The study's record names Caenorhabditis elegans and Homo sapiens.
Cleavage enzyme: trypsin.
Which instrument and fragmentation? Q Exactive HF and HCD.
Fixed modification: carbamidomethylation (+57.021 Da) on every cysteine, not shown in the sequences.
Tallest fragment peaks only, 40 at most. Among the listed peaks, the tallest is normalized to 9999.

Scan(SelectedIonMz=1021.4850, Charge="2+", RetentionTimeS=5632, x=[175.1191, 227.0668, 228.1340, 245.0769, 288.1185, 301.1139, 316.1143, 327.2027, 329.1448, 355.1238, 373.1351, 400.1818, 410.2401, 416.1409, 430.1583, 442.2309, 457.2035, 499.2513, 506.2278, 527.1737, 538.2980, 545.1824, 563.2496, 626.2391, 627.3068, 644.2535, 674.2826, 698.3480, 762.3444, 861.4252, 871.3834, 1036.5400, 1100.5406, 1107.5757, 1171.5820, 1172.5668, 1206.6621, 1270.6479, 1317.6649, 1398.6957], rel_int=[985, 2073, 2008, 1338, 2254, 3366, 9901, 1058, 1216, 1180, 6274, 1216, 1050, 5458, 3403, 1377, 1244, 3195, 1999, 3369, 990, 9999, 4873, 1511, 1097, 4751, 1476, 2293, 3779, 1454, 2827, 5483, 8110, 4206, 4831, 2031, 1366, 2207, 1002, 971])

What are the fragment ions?
b6 at 545.1824, b3 at 316.1143, y11 at 1100.5406, b4 at 373.1351, y11-CH4SO at 1036.5400, y5 at 563.2496, y12 at 1171.5820, b7 at 644.2535, y12-CH4SO at 1107.5757, y7 at 762.3444, b5 at 430.1583, b6-H2O at 527.1737, int DAGG at 301.1139, y5-CH4SO at 499.2513, b9 at 871.3834, y7-CH4SO at 698.3480, a3 at 288.1185, y13 at 1270.6479, b2-H2O at 227.0668, int VQ at 228.1340, y4 at 506.2278, b7-H2O at 626.2391, y6-NH3 at 674.2826, y4-CH4SO at 442.2309, b2 at 245.0769, int GDVQ at 400.1818, int GGDV at 329.1448, b4-H2O at 355.1238, y6-CH4SO at 627.3068, int VQV at 327.2027, int PAAVA at 410.2401, int PAAVAQ at 538.2980, y14 at 1398.6957

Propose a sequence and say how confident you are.
(+42.01)-SDAGGDVQVAPAAVAQGPM(+15.99)DK
Match confidence: 99%

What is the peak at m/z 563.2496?
The m/z 563.2496 peak is y5, meaning the last 5 residues (GPMDK), charge 1+.

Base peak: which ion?
Peak at m/z 545.1824, assigned b6: the first 6 residues (SDAGGD), charge 1+.